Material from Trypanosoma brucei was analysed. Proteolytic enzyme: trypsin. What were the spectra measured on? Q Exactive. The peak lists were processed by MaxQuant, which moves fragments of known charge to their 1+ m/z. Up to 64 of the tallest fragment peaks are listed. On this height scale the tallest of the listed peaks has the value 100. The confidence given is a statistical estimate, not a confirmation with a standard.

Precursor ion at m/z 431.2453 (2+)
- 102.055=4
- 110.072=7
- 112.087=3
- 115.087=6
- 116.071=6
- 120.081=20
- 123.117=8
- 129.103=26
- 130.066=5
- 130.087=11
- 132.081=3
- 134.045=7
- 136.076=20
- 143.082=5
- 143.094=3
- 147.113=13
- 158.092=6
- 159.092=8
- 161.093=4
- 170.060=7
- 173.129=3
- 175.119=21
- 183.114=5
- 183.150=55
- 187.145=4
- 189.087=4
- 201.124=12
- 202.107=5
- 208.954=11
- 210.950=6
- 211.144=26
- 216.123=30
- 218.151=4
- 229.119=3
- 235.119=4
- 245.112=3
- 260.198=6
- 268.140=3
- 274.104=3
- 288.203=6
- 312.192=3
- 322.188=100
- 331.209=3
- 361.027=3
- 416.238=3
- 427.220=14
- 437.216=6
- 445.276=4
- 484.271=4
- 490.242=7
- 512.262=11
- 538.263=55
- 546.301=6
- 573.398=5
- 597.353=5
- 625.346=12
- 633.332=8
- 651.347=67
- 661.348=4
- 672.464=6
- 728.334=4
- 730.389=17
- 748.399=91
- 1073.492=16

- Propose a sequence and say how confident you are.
  LPLTDFR
Probability: 99%

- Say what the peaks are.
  {"112.087": "immonium R-NH3", "120.081": "immonium F", "158.092": "y1-NH3", "175.119": "y1", "183.150": "a2", "211.144": "b2", "312.192": "internal-PLT", "322.188": "y2", "427.220": "internal-PLTD", "437.216": "y3", "538.263": "y4", "633.332": "y5-H2O", "651.347": "y5", "730.389": "y6-H2O", "748.399": "y6"}

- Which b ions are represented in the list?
  b2.